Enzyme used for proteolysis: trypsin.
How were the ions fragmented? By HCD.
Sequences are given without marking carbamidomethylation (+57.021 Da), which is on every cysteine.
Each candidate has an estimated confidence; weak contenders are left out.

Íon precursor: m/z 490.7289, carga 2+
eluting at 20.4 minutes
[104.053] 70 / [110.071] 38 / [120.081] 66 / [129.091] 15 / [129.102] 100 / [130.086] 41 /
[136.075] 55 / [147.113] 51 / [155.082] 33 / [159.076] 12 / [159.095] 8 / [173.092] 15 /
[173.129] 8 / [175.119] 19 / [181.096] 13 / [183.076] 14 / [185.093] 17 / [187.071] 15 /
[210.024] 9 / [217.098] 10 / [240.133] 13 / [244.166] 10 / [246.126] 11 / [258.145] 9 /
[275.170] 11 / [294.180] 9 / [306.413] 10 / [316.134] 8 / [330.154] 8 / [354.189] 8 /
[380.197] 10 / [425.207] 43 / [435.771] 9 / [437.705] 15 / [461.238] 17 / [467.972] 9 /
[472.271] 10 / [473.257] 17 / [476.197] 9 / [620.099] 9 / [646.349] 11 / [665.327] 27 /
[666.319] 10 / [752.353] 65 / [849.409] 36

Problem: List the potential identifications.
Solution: MPSGFGEQK
Confidence: very strong, 99%

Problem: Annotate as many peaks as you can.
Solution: 104.053 (imm(M)) | 120.081 (imm(F)) | 129.102 (y1-H2O) | 130.086 (y1-NH3) | 147.113 (y1) | 159.076 (internal-GE-CO) | 185.093 (internal-PS) | 187.071 (internal-GE) | 258.145 (y2-NH3) | 275.170 (y2) | 316.134 (b3) | 425.207 (y8 2+) | 461.238 (y4) | 665.327 (y6) | 752.353 (y7) | 849.409 (y8)

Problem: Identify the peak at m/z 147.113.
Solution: The identity of the m/z 147.113 peak is y1: the last residue (K), charge 1+.

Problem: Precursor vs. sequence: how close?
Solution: Calculation gives m/z 490.7289, hence an error of -0.1 ppm.

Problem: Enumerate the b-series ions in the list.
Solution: b3.

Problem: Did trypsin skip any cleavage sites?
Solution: No missed sites.